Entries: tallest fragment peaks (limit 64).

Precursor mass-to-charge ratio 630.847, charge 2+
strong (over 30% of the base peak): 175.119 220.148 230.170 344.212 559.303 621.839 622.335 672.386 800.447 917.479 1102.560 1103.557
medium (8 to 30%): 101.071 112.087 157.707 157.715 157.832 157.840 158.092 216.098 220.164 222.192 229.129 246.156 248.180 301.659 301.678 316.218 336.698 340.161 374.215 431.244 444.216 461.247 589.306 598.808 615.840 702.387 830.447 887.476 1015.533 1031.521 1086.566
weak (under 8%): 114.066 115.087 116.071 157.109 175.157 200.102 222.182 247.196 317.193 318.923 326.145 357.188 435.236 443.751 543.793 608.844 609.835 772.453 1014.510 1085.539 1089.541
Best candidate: (+229.16)-NSQLQSQAR
Probability correct: 99%
Modified residues: a TMT 6/10/11-plex tag on the N-terminus
Elemental formula: C48[13C]4H90N17[15N]O18
Monoisotopic mass: 1259.6785 Da
Explained intensity: 64%
Bond coverage: 8 of 8
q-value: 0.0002
Neutral mass: 1259.679 Da
Annotated peaks: immonium Q = 101.071; immonium R-NH3 = 112.087; y1-H2O = 157.109; y1-NH3 = 158.092; y1 = 175.119; int. QA = 200.102; int. SQ = 216.098; y2-NH3 = 229.129; whole tag = 230.170; y2 = 246.156; a1 = 316.218; b1 = 344.212; y3-NH3 = 357.188; y3 = 374.215; b2 = 431.244; y4-NH3 = 444.216; y4 = 461.247; b3 = 559.303; y5 = 589.306; precursor-H2O²⁺ = 621.839; precursor-NH3²⁺ = 622.335; b4 = 672.386; y6 = 702.387; a5 = 772.453; b5 = 800.447; y7 = 830.447; b6 = 887.476; y8 = 917.479; b7 = 1015.533; b8 = 1086.566

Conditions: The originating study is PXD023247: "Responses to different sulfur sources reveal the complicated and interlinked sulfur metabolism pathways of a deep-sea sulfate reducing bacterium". The sample is from Oceanidesulfovibrio marinus. The protease here was trypsin. Mass spectrometer Q Exactive Plus, fragmentation HCD.